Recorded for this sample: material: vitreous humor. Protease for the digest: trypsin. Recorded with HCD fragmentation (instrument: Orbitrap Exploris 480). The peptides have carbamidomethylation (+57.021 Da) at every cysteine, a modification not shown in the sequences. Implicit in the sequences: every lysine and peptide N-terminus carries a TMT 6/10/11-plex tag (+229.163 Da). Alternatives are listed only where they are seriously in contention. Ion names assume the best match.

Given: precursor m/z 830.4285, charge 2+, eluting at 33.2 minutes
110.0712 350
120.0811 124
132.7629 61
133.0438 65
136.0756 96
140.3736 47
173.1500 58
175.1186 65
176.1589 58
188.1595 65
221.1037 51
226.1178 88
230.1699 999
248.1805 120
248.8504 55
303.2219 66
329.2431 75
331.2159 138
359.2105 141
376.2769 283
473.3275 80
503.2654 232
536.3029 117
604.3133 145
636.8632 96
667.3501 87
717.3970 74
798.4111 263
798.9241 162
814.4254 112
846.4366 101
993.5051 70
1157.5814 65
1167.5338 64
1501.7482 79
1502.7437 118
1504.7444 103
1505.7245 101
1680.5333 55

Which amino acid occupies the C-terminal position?
The residue is lysine (K).

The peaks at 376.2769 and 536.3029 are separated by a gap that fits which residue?
The gap is 160.0260, which matches cysteine (C) with carbamidomethylation, residue mass 160.0306.

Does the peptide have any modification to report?
No.

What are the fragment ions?
120.0811: immonium F, 133.0438: immonium C(cam), 230.1699: cleaved tag, 303.2219: a1+, 331.2159: b1+, 376.2769: y1+, 503.2654: b3+, 536.3029: y2+, 604.3133: b4+, 667.3501: y3+, 717.3970: b5+, 814.4254: y4+, 846.4366: b6+, 993.5051: b7+, 1157.5814: y7+

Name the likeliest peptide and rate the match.
1. TGDTIEFMCK (very strong, 99%)